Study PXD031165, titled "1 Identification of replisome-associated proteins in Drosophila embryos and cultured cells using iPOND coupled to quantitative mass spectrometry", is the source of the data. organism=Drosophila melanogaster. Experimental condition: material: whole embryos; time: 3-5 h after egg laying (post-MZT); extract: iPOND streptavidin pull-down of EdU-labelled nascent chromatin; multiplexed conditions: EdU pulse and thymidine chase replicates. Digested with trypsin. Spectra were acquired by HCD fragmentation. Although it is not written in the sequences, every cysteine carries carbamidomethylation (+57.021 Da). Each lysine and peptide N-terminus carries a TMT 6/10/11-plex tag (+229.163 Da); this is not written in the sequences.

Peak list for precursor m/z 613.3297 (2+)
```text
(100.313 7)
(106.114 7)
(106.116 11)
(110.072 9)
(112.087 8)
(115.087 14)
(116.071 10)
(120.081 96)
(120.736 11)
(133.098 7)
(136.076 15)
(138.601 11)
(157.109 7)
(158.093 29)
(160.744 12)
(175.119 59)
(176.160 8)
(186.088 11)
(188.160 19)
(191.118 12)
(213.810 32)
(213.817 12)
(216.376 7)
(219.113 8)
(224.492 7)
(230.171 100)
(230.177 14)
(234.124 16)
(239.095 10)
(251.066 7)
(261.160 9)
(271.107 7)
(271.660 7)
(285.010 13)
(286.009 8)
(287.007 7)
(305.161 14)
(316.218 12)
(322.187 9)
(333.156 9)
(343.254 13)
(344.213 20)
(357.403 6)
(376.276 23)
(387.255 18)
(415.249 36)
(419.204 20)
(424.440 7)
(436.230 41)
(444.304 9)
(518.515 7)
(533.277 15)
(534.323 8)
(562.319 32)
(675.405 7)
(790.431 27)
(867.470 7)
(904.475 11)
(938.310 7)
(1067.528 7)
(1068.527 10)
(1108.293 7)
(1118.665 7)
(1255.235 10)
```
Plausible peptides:
1) NAFLDNFR, 99%
Cleavages seen: 7 of 7
Protein's organism: Drosophila melanogaster
Neutral mass: 1224.645 Da
Residues whose order the peaks leave open: none
Explained peaks: 112.087 is immonium R-NH3 | 120.081 is immonium F | 157.109 is y1-H2O+ | 158.093 is y1-NH3+ | 175.119 is y1+ | 191.118 is internal AF-CO | 219.113 is internal AF | 230.171 is cleaved tag | 261.160 is internal FL | 305.161 is y2-NH3+ | 316.218 is a1+ | 322.187 is y2+ | 344.213 is b1+ | 387.255 is a2+ | 415.249 is b2+ | 419.204 is y3-NH3+ | 436.230 is y3+ | 534.323 is a3+ | 562.319 is b3+ | 675.405 is b4+ | 790.431 is b5+ | 904.475 is b6+